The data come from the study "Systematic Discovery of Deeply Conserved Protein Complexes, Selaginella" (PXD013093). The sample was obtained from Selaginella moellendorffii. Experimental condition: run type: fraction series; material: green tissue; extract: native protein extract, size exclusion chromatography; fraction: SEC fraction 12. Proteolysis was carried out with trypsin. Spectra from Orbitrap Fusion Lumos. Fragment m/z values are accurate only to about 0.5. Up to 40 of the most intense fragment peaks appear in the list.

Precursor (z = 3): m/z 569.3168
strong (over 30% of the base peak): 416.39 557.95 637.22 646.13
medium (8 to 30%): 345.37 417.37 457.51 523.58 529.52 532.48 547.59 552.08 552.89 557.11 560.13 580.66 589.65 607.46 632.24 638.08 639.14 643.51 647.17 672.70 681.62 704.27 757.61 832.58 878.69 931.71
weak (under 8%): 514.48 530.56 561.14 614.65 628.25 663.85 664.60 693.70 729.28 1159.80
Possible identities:
* EGIIQHATVNNLAIGR	0.99
Elemental formula: C73H124N24O23 | Monoisotopic mass: 1704.9271 Da | Mass error: +0.9 ppm | Explained intensity: 59% | Backbone bonds with an ion: 6 of 15 | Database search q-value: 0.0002 | Residues the ladder does not order: E1-I3, I4-V9, I14-R16
Peaks accounted for: 345.37 (y3) | 416.39 (y4) | 417.37 (y4 iso1) | 523.58 (b10-H2O++) | 529.52 (y5) | 532.48 (b10++) | 580.66 (b11-H2O++) | 589.65 (b11++) | 637.22 (b12-H2O++) | 643.51 (y6) | 646.13 (b12++) | 672.70 (b13-H2O++) | 681.62 (b13++) | 704.27 (y13++) | 757.61 (y7) | 832.58 (b8-H2O) | 1159.80 (b11-H2O)